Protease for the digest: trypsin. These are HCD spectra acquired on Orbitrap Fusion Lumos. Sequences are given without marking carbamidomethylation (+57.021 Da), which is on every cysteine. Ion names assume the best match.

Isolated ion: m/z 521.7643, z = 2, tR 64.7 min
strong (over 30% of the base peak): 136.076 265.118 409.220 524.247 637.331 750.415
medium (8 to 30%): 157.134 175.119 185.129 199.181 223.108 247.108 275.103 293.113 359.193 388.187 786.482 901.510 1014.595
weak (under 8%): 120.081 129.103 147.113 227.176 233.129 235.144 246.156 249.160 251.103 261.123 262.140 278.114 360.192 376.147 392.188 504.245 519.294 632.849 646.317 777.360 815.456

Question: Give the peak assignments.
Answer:
175.119	y1 +R
246.156	y2 +A
409.220	y3 +Y
524.247	y4 +D
637.331	y5 +L
750.415	y6 +L
293.113	b2 +EY
275.103	b2-H2O
388.187	b3-H2O
265.118	a2
199.181	int. LL-CO
227.176	int. LL
136.076	immonium Y

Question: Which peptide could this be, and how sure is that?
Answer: EYLLDYAR (99%)

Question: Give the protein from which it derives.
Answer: Iron-only hydrogenase maturation protein HydG (Moth_1734, Q2RHQ4), residues 417 to 424; number of other genes with the same peptide: 3.

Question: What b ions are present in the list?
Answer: b2.

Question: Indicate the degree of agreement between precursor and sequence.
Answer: The m/z calculates to 521.7638, so the error is +0.9 ppm.